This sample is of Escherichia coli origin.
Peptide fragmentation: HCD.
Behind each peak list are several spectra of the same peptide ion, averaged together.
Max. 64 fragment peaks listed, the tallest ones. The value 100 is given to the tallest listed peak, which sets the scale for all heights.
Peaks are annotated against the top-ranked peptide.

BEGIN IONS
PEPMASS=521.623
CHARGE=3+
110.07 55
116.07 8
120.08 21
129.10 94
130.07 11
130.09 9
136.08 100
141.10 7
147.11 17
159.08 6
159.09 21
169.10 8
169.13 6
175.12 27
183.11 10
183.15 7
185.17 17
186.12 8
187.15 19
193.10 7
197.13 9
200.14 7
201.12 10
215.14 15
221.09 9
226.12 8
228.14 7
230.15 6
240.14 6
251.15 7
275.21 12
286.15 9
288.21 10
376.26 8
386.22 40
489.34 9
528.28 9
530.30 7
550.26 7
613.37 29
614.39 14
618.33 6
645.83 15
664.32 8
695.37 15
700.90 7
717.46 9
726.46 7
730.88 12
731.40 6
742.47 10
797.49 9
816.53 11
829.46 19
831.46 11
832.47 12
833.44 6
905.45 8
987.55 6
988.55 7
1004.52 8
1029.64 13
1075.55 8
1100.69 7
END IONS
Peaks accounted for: {"147.11": "y1 +K", "275.21": "y2 +K", "376.26": "y3 +T", "489.34": "y4 +I", "717.46": "y6 +N[Deamidated]I", "816.53": "y7 +V", "1029.64": "y10 +GGV", "1100.69": "y11 +A", "221.09": "b2 +YG", "129.10": "y1-H2O", "130.09": "y1-NH3", "193.10": "a2", "136.08": "immonium Y"}
Match: YGNGAAGGVVN[Deamidated]IITKK 99%
Mods: deamidation on N11; Monoisotopic mass: 1561.8464 Da; Bond coverage: 9 of 15; From protein: Ferrienterobactin receptor (fepA, P05825); Order taken from the database: Y1-G2, N3-A5, G7-V9, N11-I12